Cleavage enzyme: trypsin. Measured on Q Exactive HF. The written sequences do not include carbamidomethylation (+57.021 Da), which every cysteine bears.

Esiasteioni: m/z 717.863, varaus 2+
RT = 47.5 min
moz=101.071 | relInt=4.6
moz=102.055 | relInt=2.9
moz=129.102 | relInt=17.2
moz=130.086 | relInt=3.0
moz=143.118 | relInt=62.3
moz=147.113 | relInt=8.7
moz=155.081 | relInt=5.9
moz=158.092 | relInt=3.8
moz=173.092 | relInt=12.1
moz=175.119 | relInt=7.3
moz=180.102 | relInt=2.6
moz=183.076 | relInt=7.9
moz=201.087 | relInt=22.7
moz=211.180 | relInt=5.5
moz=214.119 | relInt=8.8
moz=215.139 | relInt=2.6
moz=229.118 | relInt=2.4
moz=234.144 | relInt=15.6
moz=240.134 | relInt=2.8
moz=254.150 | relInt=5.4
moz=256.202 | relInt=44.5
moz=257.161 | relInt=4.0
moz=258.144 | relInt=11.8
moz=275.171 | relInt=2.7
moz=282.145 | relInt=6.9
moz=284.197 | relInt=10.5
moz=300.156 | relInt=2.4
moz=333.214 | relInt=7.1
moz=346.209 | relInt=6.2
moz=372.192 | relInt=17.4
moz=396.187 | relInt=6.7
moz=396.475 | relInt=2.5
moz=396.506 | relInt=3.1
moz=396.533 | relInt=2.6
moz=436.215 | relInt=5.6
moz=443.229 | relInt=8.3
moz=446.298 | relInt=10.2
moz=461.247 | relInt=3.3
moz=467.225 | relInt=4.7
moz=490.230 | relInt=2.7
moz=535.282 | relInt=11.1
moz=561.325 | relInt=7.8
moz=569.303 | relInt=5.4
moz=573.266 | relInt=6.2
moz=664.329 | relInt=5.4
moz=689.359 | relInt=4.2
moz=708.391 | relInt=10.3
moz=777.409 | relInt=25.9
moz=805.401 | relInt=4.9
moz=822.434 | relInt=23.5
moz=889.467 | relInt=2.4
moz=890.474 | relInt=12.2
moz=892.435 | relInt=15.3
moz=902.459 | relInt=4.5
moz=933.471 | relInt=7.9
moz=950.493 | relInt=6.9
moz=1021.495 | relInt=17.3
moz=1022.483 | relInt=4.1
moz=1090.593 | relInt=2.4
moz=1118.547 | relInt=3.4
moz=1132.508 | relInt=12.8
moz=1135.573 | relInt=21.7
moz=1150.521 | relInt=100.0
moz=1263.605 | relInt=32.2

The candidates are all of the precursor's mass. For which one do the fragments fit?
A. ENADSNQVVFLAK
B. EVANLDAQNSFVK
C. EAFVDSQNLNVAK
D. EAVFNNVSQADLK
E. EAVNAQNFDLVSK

E, sequence EAVNAQNFDLVSK. The counts of b and y ions that match are 1 for A, 4 for B, 2 for C, 4 for D and 11 for E.

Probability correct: 99%
Peak annotations: y(1) at 147.11, y(2) at 234.14, y(3) at 333.21, y(4) at 446.30, y(5) at 561.33, y(6) at 708.39, y(7) at 822.43, y(8) at 950.49, y(10) at 1135.57, b(2) at 201.09, b(3) at 300.16, y(1)-18 at 129.10, y(1)-17 at 130.09, y(7)-17 at 805.40, y(8)-17 at 933.47, y(10)-17 at 1118.55, b(2)-18 at 183.08, b(3)-18 at 282.15, b(4)-18 at 396.19, b(5)-18 at 467.23, a(1) at 102.06, a(2) at 173.09, internal NFDL at 490.23, immonium Q at 101.07